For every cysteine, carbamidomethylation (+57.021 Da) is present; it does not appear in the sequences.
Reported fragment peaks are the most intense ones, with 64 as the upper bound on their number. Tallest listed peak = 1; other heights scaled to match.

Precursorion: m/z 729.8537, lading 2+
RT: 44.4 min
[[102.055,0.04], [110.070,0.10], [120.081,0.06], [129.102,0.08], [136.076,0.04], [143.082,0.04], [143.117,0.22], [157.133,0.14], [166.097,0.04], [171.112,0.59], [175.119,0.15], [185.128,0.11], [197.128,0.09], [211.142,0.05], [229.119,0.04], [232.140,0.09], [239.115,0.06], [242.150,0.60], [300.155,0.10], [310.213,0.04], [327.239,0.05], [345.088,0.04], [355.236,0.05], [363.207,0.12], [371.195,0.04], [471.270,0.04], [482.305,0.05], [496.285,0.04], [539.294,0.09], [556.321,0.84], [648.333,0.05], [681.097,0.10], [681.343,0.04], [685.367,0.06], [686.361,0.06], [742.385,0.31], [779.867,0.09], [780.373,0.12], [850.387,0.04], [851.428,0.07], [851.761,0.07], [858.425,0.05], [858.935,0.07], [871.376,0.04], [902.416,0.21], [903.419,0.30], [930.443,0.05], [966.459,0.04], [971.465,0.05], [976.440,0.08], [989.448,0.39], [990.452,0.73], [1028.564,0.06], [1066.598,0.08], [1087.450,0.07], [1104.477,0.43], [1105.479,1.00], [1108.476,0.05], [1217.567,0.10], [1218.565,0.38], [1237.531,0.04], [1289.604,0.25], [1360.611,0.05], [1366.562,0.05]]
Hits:
  VAALDSCGEPGGLGR | 0.99
Modifications: only the fixed ones
Formula: C59H99N19O22S
Calculated monoisotopic mass: 1457.6933 Da
Precursor error: -0.3 ppm
Residues the ladder does not order: V1-A2, P10-L13
Explained peaks: y6 (556.321); b3 (242.150); b2 (171.112); y11 (1104.477); y10 (989.448); y8 (742.385); a2 (143.117); y9 (902.416); y1 (175.119); int AL-CO (157.133); int AL (185.128); y12 (1217.567); int ALD (300.155); y6-NH3 (539.294); y2 (232.140); y11-NH3 (1087.450); y7 (685.367); a4 (327.239); b4 (355.236); int LD (229.119); immonium E (102.055); int AALD (371.195); int AA (143.082)

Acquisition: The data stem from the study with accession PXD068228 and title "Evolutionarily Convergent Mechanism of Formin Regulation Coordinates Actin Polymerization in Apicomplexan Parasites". The biological material was derived from Toxoplasma gondii ME49. Sample details: strain: ME49; extract: in-gel tryptic digest. The proteins had been digested by trypsin. Acquisition instrument: Orbitrap Eclipse.